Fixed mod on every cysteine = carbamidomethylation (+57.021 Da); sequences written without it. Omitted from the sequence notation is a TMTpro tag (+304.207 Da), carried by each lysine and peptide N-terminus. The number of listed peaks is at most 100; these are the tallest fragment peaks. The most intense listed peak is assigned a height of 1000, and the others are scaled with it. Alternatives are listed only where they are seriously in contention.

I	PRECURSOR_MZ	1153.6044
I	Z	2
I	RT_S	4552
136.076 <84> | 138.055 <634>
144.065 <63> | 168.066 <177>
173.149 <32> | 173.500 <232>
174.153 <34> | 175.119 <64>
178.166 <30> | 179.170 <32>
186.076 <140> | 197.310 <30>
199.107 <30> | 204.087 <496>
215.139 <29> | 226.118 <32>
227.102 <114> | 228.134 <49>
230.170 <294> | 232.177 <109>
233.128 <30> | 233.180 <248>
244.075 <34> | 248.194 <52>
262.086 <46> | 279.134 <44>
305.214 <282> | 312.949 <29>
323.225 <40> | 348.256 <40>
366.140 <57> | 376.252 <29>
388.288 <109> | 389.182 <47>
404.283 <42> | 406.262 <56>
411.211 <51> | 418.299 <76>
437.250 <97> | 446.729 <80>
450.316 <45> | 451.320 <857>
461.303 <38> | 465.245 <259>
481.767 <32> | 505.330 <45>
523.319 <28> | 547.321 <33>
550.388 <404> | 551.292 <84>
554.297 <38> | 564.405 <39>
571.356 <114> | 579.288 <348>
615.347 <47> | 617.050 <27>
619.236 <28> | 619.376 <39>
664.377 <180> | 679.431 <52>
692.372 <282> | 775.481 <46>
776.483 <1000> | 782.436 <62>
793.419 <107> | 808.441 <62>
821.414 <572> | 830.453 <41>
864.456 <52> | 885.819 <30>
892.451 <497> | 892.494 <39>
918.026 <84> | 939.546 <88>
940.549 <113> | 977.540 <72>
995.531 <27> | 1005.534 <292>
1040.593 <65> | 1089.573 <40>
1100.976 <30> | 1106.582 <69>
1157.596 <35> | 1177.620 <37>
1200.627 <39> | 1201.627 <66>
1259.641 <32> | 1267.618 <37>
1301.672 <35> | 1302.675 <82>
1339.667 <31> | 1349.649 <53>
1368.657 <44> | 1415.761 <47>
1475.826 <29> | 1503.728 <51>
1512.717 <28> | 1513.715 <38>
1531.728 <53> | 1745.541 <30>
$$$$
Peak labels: {"imm(Y)": 136.076, "internal-PE-28": 199.107, "internal-LT": 215.139, "internal-PE": 227.102, "internal-NL": 228.134, "internal-TC-18": 244.075, "internal-TC": 262.086, "cleaved tag": 305.214, "a1": 437.250, "y1": 451.320, "b1": 465.245, "y2": 550.388, "a2": 551.292, "b2": 579.288, "a3": 664.377, "y3": 679.431, "b3": 692.372, "y4": 776.483, "a4": 793.419, "b4": 821.414, "y12^2": 864.456, "b5": 892.451, "y5": 939.546, "a6": 977.540, "b6": 1005.534, "y6": 1040.593, "b7": 1106.582, "y7": 1200.627, "y8": 1301.672, "b9-18": 1349.649, "b10-18": 1512.717, "b10-18 M+1": 1513.715}
Possible sequences:
1. CNLEALTCTYPEVK | 99%
Formula: C88[13C]14H166N20[15N]4O31S2
Theoretical neutral mass: 2305.1943 Da
Mass error: -0.0 ppm
Cleavages seen: 13 of 13
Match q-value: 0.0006
Measured neutral mass: 2305.194 Da

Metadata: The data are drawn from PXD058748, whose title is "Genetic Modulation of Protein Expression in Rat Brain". Sample organism: Rattus norvegicus. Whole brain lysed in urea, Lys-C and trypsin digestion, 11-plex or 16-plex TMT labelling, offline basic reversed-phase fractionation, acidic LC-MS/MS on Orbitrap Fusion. Cleaved with trypsin. For these measurements the instrument was Orbitrap Fusion and fragmentation was done by HCD.